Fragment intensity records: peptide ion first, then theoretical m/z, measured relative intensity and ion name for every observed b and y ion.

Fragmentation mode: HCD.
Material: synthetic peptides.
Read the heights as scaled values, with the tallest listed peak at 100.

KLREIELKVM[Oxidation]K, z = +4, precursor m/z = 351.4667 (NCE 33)
147.113|97 "y1"
197.112|6 "y3^2"
212.137|35 "y5^3"
242.186|31 "b2"
261.159|23 "y4^2"
264.169|10 "b4^2"
294.148|100 "y2"
317.701|24 "y5^2"
320.711|10 "b5^2"
385.232|13 "b6^2"
387.894|4 "y9^3"
393.217|95 "y3"
419.585|6 "b10^3"
425.588|31 "y10^3"
438.765|3 "y7^2"
441.774|10 "b7^2"
521.312|46 "y4"
527.330|10 "b4"
634.396|13 "y5"
763.438|3 "y6"
769.457|25 "b6"
882.541|26 "b7"

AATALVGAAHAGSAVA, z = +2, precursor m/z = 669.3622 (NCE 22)
143.081|5 "b2"
244.129|10 "b3"
260.160|16 "y3"
315.166|24 "b4"
428.250|46 "b5"
527.319|43 "b6"
539.786|39 "b13^2"
575.304|24 "b14^2"
584.340|12 "b7"
612.310|10 "y7"
624.838|50 "b15^2"
655.377|11 "b8"
683.347|10 "y8"
754.384|15 "y9"
811.406|100 "y10"
863.473|7 "b10"
910.474|56 "y11"
934.510|7 "b11"
1023.558|24 "y12"
1078.564|91 "b13"
1094.595|12 "y13"
1149.601|7 "b14"

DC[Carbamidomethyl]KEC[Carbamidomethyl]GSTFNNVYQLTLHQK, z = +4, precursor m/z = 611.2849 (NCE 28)
147.113|15 "y1"
275.171|22 "y2"
276.065|24 "b2"
313.685|5 "y5^2"
347.120|8 "b5^2"
370.227|9 "y6^2"
375.631|13 "b6^2"
404.160|6 "b3"
412.230|33 "y3"
419.147|13 "b7^2"
434.256|5 "y7^2"
469.671|6 "b8^2"
502.268|15 "y12^3"
515.788|41 "y8^2"
525.314|24 "y4"
533.202|15 "b4"
535.951|7 "y13^3"
565.322|19 "y9^2"
600.226|10 "b10^2"
622.343|37 "y10^2"
626.362|60 "y5"
657.248|33 "b11^2"
679.365|100 "y11^2"
693.233|10 "b5"
706.782|14 "b12^2"
723.025|18 "y18^3"
739.446|61 "y6"
750.255|20 "b6"
752.899|82 "y12^2"
776.368|5 "y19^3"
803.423|53 "y13^2"
837.287|13 "b7"
846.939|13 "y14^2"
867.505|39 "y7"
875.450|12 "y15^2"
938.334|13 "b8"
1030.568|68 "y8"

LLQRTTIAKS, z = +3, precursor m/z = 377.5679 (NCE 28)
106.050|8 "y1"
209.637|1 "y4^2"
227.175|20 "b2"
234.145|38 "y2"
256.171|2 "b4^2"
260.160|1 "y5^2"
305.182|18 "y3"
306.695|1 "b5^2"
355.234|1 "b3"
357.219|2 "b6^2"
388.735|6 "y7^2"
418.266|5 "y4"
452.764|100 "y8^2"
509.306|80 "y9^2"
511.335|1 "b4"
519.314|2 "y5"
612.383|1 "b5"
620.361|1 "y6"
713.430|18 "b6"
776.462|1 "y7"
826.515|1 "b7"
897.552|1 "b8"
904.521|1 "y8"

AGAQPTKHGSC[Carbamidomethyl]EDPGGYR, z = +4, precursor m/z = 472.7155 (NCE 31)
129.066|16 "b2"
175.119|9 "y1"
200.103|28 "b3"
275.143|66 "y5^2"
328.162|11 "b4"
332.656|1 "y6^2"
338.182|4 "y2"
395.204|23 "y3"
396.212|4 "b8^2"
447.195|1 "b13^3"
452.225|89 "y4"
468.238|1 "b10^2"
548.254|5 "b11^2"
549.278|100 "y5"
612.775|7 "b12^2"
617.749|1 "y11^2"
664.305|2 "y6"
670.288|29 "b13^2"
780.847|2 "y14^2"
848.437|1 "b9"
935.469|1 "b10"

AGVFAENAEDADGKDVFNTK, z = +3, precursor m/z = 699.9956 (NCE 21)
129.066|2 "b2"
147.113|1 "y1"
228.134|52 "b3"
248.160|1 "y2"
362.203|1 "y3"
375.203|20 "b4"
446.240|18 "b5"
454.745|5 "y8^2"
509.272|1 "y4"
512.259|2 "y9^2"
547.777|4 "y10^2"
575.282|6 "b6"
605.291|4 "y11^2"
608.340|2 "y5"
669.812|9 "y12^2"
689.325|2 "b7"
705.331|11 "y13^2"
723.367|2 "y6"
745.823|1 "b15^2"
760.362|1 "b8"
762.352|27 "y14^2"
795.358|1 "b16^2"
826.874|53 "y15^2"
862.392|83 "y16^2"
889.405|1 "b9"
908.484|1 "y8"
935.926|100 "y17^2"
985.461|3 "y18^2"
1004.432|1 "b10"
1013.971|3 "y19^2"
1094.548|1 "y10"
1190.496|1 "b12"
1209.575|1 "y11"

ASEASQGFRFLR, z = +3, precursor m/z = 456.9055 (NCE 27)
159.076|12 "b2"
175.119|4 "y1"
288.119|3 "b3"
288.203|1 "y2"
296.190|1 "y4^2"
359.156|1 "b4"
369.724|1 "y5^2"
398.235|7 "y6^2"
435.271|1 "y3"
462.264|5 "y7^2"
505.780|31 "y8^2"
541.299|84 "y9^2"
605.820|100 "y10^2"
649.336|52 "y11^2"

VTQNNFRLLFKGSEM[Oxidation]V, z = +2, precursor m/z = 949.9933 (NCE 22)
265.122|17 "y2"
538.218|45 "y5"
666.313|42 "y6"
753.415|14 "b13^2"
785.906|14 "y13^2"
813.381|36 "y7"
817.936|69 "b14^2"
849.935|32 "y14^2"
891.454|65 "b15^2"
900.459|100 "y15^2"
926.465|16 "y8"
1086.605|55 "b9"
1233.674|45 "b10"
1361.769|67 "b11"

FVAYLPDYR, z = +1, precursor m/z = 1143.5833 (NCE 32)
175.119|14 "y1"
247.144|7 "b2"
318.181|23 "b3"
338.182|100 "y2"
481.245|7 "b4"
550.262|8 "y4"
594.329|3 "b5"
663.346|4 "y5"
826.409|2 "y6"

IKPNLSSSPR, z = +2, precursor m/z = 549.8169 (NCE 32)
175.119|1 "y1"
242.186|10 "b2"
272.172|1 "y2"
359.204|1 "y3"
429.227|46 "y8^2"
446.236|4 "y4"
453.282|1 "b4"
493.275|18 "y9^2"
533.268|11 "y5"
646.352|9 "y6"
760.395|9 "y7"
857.448|100 "y8"